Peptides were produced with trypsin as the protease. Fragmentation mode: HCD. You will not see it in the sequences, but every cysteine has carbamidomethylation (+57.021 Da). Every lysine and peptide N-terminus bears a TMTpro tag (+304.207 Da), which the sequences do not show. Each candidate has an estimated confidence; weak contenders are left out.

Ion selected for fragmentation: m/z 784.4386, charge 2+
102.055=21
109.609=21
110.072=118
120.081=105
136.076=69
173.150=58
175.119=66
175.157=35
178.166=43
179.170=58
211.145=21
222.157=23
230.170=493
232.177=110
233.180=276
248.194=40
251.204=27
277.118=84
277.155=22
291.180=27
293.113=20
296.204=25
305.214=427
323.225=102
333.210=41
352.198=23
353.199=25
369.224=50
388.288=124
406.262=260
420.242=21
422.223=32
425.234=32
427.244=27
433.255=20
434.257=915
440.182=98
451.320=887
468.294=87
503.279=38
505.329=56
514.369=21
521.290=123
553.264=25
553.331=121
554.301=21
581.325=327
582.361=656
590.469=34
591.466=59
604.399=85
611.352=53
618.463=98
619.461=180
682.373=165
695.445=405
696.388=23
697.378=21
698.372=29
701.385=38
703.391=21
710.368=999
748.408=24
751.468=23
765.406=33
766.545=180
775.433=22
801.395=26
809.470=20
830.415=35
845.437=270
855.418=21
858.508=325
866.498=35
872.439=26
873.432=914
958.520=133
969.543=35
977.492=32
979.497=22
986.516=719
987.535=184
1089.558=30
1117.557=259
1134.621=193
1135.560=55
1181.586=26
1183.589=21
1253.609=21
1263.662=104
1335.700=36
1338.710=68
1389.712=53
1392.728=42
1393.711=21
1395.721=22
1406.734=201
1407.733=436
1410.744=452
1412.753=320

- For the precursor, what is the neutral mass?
  The neutral mass is 1566.863 Da, from (m/z − 1.00728) × 2.

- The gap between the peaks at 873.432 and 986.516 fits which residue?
  The residue matching the gap of 113.084 is leucine or isoleucine (L/I), residue mass 113.084.

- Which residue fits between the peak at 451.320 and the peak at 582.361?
  Gap 131.041: methionine (M), residue mass 131.040.

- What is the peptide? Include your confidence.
  #1 EFEYLMK, 0.99

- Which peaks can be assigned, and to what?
  immonium E at 102.055, immonium F at 120.081, immonium Y at 136.076, FE internal at 277.118, YL internal at 277.155, EY internal at 293.113, cleaved tag at 305.214, a1 at 406.262, b1 at 434.257, FEY internal at 440.182, y1 at 451.320, FEYL internal at 553.264, a2 at 553.331, b2 at 581.325, y2 at 582.361, a3 at 682.373, y3 at 695.445, b3 at 710.368, p-H2O(2+) at 775.433, a4 at 845.437, b4-H2O at 855.418, y4 at 858.508, b4 at 873.432, a5 at 958.520, y5-H2O at 969.543, b5 at 986.516, a6 at 1089.558, b6 at 1117.557, y6 at 1134.621